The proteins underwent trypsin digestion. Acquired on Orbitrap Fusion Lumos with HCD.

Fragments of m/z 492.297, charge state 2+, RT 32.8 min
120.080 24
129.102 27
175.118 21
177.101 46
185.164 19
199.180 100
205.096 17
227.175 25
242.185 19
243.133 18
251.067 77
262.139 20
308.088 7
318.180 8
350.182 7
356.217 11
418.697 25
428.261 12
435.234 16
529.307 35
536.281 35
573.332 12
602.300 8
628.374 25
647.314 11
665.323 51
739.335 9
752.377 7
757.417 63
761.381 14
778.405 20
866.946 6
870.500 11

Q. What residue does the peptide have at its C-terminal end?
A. Arginine (R)

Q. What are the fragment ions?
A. 199.180 = a2, 757.417 = y7, 529.307 = y5, 227.175 = b2, 628.374 = y6, 175.118 = y1, 428.261 = y4, 870.500 = y8, 356.217 = b3

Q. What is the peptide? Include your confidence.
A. {"ILEVTGVPR": "99%"}

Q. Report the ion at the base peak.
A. For m/z 199.180, the assignment is a2: the first 2 residues (IL), charge 1+, minus CO.